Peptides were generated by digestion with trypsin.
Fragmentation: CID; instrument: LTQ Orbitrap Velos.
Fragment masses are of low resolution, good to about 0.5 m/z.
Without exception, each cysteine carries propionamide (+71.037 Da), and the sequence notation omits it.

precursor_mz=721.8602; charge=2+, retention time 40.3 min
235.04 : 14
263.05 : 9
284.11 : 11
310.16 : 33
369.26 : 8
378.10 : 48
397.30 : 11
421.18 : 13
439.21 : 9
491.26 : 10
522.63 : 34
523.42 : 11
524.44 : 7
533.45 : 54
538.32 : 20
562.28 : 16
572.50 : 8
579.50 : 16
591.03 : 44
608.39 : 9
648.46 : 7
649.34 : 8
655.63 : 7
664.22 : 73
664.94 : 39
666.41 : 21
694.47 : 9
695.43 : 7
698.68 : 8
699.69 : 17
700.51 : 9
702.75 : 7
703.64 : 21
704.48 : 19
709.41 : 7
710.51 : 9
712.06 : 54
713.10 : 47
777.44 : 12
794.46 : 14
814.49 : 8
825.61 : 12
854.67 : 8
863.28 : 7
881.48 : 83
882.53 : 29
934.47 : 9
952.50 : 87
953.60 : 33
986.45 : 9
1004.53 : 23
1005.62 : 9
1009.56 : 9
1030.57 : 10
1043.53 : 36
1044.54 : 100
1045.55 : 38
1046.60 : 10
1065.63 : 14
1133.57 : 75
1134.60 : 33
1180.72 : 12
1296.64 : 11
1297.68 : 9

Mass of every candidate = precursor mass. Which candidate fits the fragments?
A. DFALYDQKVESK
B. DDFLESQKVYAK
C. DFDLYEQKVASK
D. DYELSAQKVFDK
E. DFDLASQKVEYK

Choice E, DFDLASQKVEYK.

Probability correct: 99%
Identified fragments:
310.16 y2 +YK
439.21 y3 +E
538.32 y4 +V
666.41 y5 +K
794.46 y6 +Q
881.48 y7 +S
952.50 y8 +A
1065.63 y9 +L
533.45 y9^2
1180.72 y10 +D
591.03 y10^2
664.22 y11^2 +F
263.05 b2 +DF
378.10 b3 +D
491.26 b4 +L
562.28 b5 +A
649.34 b6 +S
1004.53 b9 +QKV
1133.57 b10 +E
1296.64 b11 +Y
421.18 y3-H2O
648.46 y5-H2O
986.45 b9-H2O
235.04 a2
777.44 b7 or y6-NH3
882.53 y7 13C
953.60 y8 13C
1005.62 b9 13C
1134.60 b10 13C
1297.68 b11 13C